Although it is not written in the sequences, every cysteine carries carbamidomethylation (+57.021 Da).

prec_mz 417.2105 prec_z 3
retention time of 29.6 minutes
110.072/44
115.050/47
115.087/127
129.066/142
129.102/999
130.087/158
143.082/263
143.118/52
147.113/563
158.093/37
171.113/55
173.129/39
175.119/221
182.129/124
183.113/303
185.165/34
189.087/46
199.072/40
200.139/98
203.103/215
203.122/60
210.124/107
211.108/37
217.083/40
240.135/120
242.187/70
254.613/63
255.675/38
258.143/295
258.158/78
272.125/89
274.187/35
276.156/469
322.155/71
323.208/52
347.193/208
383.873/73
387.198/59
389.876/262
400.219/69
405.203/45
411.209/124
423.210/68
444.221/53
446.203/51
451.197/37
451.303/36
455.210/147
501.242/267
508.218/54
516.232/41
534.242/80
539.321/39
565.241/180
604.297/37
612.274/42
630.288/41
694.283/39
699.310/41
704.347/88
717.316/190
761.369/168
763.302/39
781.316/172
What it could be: {"QVIKSEGGEM[Oxidation]R": 0.99}
Formula: C50H88N16O19S
Matched intensity: 30%
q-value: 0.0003
Observed mass: 1248.610 Da
Peak annotations: 158.093: y1-NH3, 175.119: y1, 200.139: a2, 210.124: b2-H2O, 211.108: b2-NH3, 254.613: y4++, 258.158: y2-CH4SO, 322.155: y2, 323.208: b3-H2O, 387.198: y3-CH4SO, 400.219: b8++, 411.209: p-H2O+++, 423.210: y8-CH4SO++, 444.221: y4-CH4SO, 446.203: y8-H2O++, 451.197: y3, 451.303: b4-H2O, 455.210: y8++, 501.242: y5-CH4SO, 508.218: y4, 539.321: b5-NH3, 565.241: y5, 630.288: y6-CH4SO, 694.283: y6, 717.316: y7-CH4SO, 763.302: y7-H2O, 781.316: y7

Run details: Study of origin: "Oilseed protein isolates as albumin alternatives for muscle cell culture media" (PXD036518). Recorded for this sample: organism: Brassica napus; material: rapeseed protein isolate; extract: alkaline extraction, acid precipitation, soluble at pH 7.2, ultrafiltration 3 kDa. The proteins had been digested by trypsin. The measurements used Orbitrap Exploris 480 as the mass spectrometer and HCD for fragmentation.